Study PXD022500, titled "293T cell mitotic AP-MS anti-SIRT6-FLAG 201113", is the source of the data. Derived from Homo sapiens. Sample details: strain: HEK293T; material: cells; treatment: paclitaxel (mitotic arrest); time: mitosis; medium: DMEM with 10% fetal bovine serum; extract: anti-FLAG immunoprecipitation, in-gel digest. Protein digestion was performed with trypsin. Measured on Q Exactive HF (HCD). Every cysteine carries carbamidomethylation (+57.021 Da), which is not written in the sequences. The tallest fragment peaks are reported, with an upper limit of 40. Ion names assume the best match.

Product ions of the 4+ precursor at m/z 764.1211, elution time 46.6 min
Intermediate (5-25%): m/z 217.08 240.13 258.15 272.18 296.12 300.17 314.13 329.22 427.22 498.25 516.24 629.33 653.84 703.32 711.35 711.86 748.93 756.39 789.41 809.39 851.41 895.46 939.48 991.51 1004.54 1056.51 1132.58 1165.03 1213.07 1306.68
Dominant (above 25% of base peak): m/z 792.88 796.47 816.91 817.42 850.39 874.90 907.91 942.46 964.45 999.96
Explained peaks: 789.41: y6, 1004.54: y8 +SK, 1132.58: y10 +GA, 1306.68: y12 +SS, 653.84: y12++, 711.35: y13++ +D, 792.88: y14++ +Y, 850.39: y15++ +D, 907.91: y16++ +D, 964.45: y17++ +I, 999.96: y18++ +A, 1056.51: y19++ +I, 1213.07: y22++ +PSE, 300.17: b2 +LW, 516.24: b4 +SE, 629.33: b5 +I, 942.46: b8 +PSE, 272.18: a2, 217.08: int(SE), 240.13: int(KE-H2O), 258.15: int(KE), 296.12: int(PSE-H2O), 314.13: int(PSE), 427.22: int(SEIP)
Proposed peptide: LWSEIPSEIAIDDYDSSGASKDEIKER
How sure: 0.99
PTMs: none | Chemical formula: C132H205N33O50 | Calculated monoisotopic mass: 3052.4513 Da | Share of listed intensity explained: 59% | Protein: Inositol 1,4,5-trisphosphate-gated calcium channel ITPR1 (ITPR1, Q14643) | Organism: Homo sapiens | Order not fixed by the main ion series: L1-W2, S3-E4, P6-E8, G18-A19, S20-K21, D22-R27